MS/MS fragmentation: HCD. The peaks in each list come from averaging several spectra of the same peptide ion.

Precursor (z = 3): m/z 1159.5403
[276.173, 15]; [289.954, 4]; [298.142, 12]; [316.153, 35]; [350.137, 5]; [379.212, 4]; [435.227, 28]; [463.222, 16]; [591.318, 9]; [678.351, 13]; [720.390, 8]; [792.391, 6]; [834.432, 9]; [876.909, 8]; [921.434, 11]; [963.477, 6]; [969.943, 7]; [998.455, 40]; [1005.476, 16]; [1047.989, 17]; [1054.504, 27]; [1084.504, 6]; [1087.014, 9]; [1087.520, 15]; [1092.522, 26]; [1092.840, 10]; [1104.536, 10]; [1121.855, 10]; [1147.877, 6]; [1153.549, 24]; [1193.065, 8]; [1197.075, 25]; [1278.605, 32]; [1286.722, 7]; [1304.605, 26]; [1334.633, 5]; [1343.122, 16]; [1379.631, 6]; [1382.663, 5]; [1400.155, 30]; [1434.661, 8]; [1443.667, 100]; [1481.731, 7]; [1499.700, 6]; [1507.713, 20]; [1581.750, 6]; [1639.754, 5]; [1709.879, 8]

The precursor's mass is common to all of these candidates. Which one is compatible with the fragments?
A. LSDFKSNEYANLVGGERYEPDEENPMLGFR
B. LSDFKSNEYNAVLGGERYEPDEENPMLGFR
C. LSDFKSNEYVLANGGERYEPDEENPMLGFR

Chosen: A (LSDFKSNEYANLVGGERYEPDEENPMLGFR).

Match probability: 0.99
Assigned peaks: 379.21 -> y3 +GFR, 720.39 -> y6 +PML, 834.43 -> y7 +N, 963.48 -> y8 +E, 1092.52 -> y9 +E, 1304.61 -> y11 +PD, 876.91 -> y14++ +RYE, 969.94 -> y16++ +GE, 998.46 -> y17++ +G, 1047.99 -> y18++ +V, 1104.54 -> y19++ +L, 1197.08 -> y21++ +AN, 1278.61 -> y22++ +Y, 1343.12 -> y23++ +E, 1400.16 -> y24++ +N, 1443.67 -> y25++ +S, 1507.71 -> y26++ +K, 1054.50 -> y27+++ +F, 1092.84 -> y28+++ +D, 1121.86 -> y29+++ +S, 316.15 -> b3 +LSD, 463.22 -> b4 +F, 591.32 -> b5 +K, 678.35 -> b6 +S, 792.39 -> b7 +N, 921.43 -> b8 +E, 1084.50 -> b9 +Y, 1382.66 -> b12 +ANL, 1481.73 -> b13 +V, 1087.01 -> b19++, 1193.07 -> b21++ +PD, 1434.66 -> y25-H2O++, 298.14 -> b3-H2O, 435.23 -> a4, 1153.55 -> parent-H2O+++, 276.17 -> FK internal, 350.14 -> SDF internal, 1087.52 -> b19++ iso1